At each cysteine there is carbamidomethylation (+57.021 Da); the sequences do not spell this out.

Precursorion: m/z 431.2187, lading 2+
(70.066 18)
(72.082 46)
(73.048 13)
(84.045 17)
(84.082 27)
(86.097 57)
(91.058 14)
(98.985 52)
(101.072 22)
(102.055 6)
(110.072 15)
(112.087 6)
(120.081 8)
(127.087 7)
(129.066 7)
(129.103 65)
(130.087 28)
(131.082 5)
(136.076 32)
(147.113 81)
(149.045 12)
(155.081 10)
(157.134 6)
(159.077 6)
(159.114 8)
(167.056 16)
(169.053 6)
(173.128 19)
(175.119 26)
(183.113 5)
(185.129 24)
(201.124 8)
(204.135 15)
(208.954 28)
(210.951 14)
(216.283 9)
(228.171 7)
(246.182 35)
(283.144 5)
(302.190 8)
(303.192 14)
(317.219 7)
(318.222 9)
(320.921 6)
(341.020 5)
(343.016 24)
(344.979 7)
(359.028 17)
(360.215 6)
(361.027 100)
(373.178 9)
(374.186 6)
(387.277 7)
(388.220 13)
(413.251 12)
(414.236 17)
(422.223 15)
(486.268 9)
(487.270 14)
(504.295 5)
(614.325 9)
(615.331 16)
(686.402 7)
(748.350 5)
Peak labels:
70.066	P immonium
84.082	K-NH3 immonium
86.097	L/I immonium
129.103	y1-H2O
130.087	y1-NH3
147.113	y1
173.128	a2
183.113	b2-H2O
201.124	b2
204.135	y2
388.220	y4
748.350	y8
Call: ISDSAPSGK (confidence 99%)
Modified residues: none
Calculated monoisotopic mass: 860.4240 Da
Backbone bonds with an ion: 5 of 8
Protein match: Transcription antitermination protein (Esi_0105_0045, D7FH57)
Order not fixed by the main ion series: D3-A5, P6-S7

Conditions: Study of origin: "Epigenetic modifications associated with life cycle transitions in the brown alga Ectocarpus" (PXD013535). Species of origin: Ectocarpus siliculosus. Sample details: strain: Ec32; material: histones from isolated nuclei; extract: acid-extracted histones, SDS-PAGE gel band, protease digest. Proteolysis: trypsin. Peptides were fragmented with HCD and the spectra were recorded on Q Exactive HF-X.